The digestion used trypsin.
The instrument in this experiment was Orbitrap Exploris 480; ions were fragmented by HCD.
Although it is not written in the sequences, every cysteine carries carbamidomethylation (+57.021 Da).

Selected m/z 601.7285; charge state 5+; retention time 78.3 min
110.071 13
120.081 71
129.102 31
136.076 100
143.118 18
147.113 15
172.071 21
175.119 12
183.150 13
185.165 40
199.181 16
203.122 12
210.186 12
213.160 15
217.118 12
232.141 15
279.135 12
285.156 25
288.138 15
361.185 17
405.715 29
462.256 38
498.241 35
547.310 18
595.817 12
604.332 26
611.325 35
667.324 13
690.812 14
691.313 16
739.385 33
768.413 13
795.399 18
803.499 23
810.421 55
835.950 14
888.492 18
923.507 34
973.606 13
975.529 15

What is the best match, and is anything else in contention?
VLDYRQLSKLMSTYVNGLLAQIHEGR
Estimated confidence: secure, 99%
Not ruled out: none close

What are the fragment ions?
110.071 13 H immonium
120.081 71 n/a
129.102 31 n/a
136.076 100 Y immonium
143.118 18 n/a
147.113 15 n/a
172.071 21 internal-NG
175.119 12 y1
183.150 13 n/a
185.165 40 a2
199.181 16 n/a
203.122 12 n/a
210.186 12 n/a
213.160 15 b2
217.118 12 n/a
232.141 15 y2
279.135 12 n/a
285.156 25 internal-NGL
288.138 15 n/a
361.185 17 y3
405.715 29 y7^2+
462.256 38 y8^2+
498.241 35 y4
547.310 18 y10^2+
595.817 12 y11-NH3^2+
604.332 26 y11^2+
611.325 35 y5
667.324 13 n/a
690.812 14 n/a
691.313 16 n/a
739.385 33 y6
768.413 13 b13^2+
795.399 18 n/a
803.499 23 n/a
810.421 55 y7
835.950 14 n/a
888.492 18 b7
923.507 34 y8
973.606 13 n/a
975.529 15 b8

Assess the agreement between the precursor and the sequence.
Referenced to the computed m/z of 601.7266, the error is +3.2 ppm.

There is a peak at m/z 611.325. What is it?
Peak at m/z 611.325, assigned y5: the last 5 residues (IHEGR), charge 1+.

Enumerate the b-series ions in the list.
b2, b7, b8 and b13.

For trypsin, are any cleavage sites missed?
Total missed: 2 (after R5 and K9).